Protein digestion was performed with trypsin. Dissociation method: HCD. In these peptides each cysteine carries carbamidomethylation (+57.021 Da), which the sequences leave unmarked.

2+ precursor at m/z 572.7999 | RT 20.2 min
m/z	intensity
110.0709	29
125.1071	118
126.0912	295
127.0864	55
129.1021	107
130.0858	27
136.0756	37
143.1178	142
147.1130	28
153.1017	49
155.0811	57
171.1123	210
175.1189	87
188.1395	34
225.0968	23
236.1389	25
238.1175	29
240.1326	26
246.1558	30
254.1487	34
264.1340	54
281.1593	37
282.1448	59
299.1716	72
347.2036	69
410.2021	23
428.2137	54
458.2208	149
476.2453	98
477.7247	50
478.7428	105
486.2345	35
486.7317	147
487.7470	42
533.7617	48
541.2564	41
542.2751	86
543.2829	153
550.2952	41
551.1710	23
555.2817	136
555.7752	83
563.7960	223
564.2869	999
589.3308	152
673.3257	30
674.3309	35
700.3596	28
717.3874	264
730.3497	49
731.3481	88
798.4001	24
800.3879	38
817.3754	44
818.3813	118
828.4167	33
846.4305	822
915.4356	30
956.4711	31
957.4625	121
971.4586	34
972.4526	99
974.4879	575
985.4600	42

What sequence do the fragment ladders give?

The precursor ion at m/z 572.7999 carries charge 2+, so its neutral mass is 1143.585 Da.

y ions: C-terminus first, starting mass water plus a proton (19.018):
y1 175.1189: +156.1011 = R
y2 246.1558: +71.0369 = A
y3 347.2036: +101.0478 = T
y4 476.2453: +129.0417 = E
y5 589.3308: +113.0855 = L/I
y6 717.3874: +128.0566 = Q
y7 846.4305: +129.0431 = E
y8 974.4879: +128.0574 = Q
Delta mass, final y ion to intact peptide (MH+): 170.10 = a gap that fits A + V, or G + L/I (order open)

b ladder (N-terminus first), start = proton (1.007):
b? 171.1123: +170.1050 = a gap that fits A + V, or G + L/I (order open)
b? 299.1716: +128.0593 = Q
b? 428.2137: +129.0421 = E
b? 798.4001: +370.1864 = an unread stretch
Subtracting water and the last b ion from MH+: 328.18 = an unread stretch

Combined: <170.1050>QEQLETAR. These steps give only the mass of each gap. Read L as L or I.

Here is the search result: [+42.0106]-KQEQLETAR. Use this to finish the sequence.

170.1050: [+42.0106]-K, 170.106 by calculation
Its calculated mass is 1143.588 Da, and the precursor gives 1143.585.

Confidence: firm, 99%
Identified fragments: 143.1178: a1, 171.1123: b1, 175.1189: y1, 246.1558: y2, 281.1593: b2-H2O, 282.1448: b2-NH3, 299.1716: b2, 347.2036: y3, 410.2021: b3-H2O, 428.2137: b3, 476.2453: y4, 478.7428: y8-H2O 2+, 487.7470: y8 2+, 563.7960: parent-H2O 2+, 564.2869: parent-NH3 2+, 589.3308: y5, 700.3596: y6-NH3, 717.3874: y6, 798.4001: b6, 828.4167: y7-H2O, 846.4305: y7, 956.4711: y8-H2O, 957.4625: y8-NH3, 974.4879: y8